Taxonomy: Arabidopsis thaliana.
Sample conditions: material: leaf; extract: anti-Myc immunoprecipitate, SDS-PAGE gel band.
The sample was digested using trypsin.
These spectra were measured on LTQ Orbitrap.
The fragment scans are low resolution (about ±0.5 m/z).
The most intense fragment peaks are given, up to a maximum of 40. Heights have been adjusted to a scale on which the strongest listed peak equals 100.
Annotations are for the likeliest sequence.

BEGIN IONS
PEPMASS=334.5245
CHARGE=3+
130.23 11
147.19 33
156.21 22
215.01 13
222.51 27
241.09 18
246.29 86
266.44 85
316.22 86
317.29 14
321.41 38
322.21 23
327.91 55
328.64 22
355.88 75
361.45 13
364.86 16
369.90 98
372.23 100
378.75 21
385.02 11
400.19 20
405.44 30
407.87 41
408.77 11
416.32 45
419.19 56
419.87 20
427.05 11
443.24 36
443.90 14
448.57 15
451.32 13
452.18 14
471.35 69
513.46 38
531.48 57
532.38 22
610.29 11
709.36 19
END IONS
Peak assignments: 372.23 [b4]; 369.90 [b8-H2O^2]; 246.29 [y2]; 266.44 [y5^2]; 471.35 [b5]; 531.48 [y5]; 416.32 [y4]; 147.19 [y1]; 328.64 [prec-H2O^3]; 532.38 [y5 isotope]; 378.75 [b8^2]
Best match: KDAGVDGLVK 0.95
Mods: none
Theoretical neutral mass: 1000.5553 Da
Error: -3.6 ppm
Share of listed intensity explained: 45%
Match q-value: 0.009
Observed mass: 1000.552 Da
Residues the ladder does not order: K1-G4, G7-L8